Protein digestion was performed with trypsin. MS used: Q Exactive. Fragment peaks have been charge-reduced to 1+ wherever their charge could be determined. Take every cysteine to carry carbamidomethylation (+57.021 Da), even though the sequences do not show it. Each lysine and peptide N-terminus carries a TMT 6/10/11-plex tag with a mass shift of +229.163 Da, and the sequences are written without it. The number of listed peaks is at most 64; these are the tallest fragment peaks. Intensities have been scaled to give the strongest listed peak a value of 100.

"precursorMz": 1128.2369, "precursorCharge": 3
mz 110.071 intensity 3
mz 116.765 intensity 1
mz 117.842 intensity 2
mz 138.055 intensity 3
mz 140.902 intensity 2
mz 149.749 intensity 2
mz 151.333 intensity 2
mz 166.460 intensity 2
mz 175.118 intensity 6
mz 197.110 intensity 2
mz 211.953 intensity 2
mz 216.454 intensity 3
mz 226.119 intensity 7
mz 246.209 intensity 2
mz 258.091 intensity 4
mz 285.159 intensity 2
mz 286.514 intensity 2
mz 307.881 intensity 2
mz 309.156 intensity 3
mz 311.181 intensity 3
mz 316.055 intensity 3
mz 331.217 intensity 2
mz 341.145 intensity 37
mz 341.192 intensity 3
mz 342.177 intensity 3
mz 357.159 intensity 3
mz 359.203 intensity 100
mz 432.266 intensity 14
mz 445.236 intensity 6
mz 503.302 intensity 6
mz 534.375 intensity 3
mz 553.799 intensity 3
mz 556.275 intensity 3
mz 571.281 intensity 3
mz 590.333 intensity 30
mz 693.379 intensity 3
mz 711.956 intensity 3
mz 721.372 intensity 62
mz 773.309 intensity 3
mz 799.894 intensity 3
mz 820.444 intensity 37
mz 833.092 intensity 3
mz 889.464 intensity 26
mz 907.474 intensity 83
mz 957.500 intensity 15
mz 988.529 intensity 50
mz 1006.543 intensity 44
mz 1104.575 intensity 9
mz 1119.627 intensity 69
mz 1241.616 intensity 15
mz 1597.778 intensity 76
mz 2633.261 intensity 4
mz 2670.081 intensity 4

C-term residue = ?
Arginine, written R.

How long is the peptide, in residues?
Residues: 29.

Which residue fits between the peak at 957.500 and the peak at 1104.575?
Measured gap 147.075 versus residue mass 147.068: a match to phenylalanine (F).

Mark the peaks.
175.118 (y1), 359.203 (y3), 571.281 (y5), 957.500 (y9), 1104.575 (y10), 1241.616 (y11), 1597.778 (y14), 331.217 (b1), 432.266 (b2), 503.302 (b3), 590.333 (b4), 721.372 (b5), 820.444 (b6), 907.474 (b7), 1006.543 (b8), 1119.627 (b9), 341.192 (y3-H2O), 342.177 (y3-NH3), 889.464 (b7-H2O), 988.529 (b8-H2O), 693.379 (a5), 226.119 (internal-PQ), 258.091 (internal-PC), 341.145 (internal-PQD), 357.159 (internal-PCV), 110.071 (imm. H)

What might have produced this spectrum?
* TTASMVSVLPQDPTQPCVHFLTATPDPSR 0.99

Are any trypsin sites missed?
Zero.

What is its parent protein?
Secernin-2 (SCRN2, Q96FV2), residues 285 to 313.

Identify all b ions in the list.
b1, b2, b3, b4, b5, b6, b7, b8 and b9.

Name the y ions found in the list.
y1, y3, y5, y9, y10, y11 and y14.